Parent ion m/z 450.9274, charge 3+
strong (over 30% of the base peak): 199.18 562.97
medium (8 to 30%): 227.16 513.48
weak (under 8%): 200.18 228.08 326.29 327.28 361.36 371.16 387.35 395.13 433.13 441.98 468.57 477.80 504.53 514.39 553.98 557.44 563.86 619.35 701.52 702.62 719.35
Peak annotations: y8^2+ = 477.80; y9^2+ = 513.48; y10^2+ = 562.97; y11^2+ = 619.35; b2 = 227.16; b3 = 326.29; y10-H2O^2+ = 553.98; a2 = 199.18
Possible peptides:
1. LIVATFASHVHR (confidence 90%)
Chemical formula: C62H99N19O15
Theoretical neutral mass: 1349.7568 Da
Share of listed intensity explained: 85%
Bonds covered: 4 of 11
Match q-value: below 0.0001
Protein: Ribonuclease J (rnj, U1EUU8)
Location: 254-265
Neutral mass: 1349.760 Da
Order not fixed by the main ion series: T5-R12

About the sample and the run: The sample comes from Cutibacterium granulosum DSM 20700. The protease used was trypsin. The mass spectrometer used was Orbitrap Fusion Lumos, with CID as the fragmentation method. MS2 resolution: low (0.5 m/z tolerance).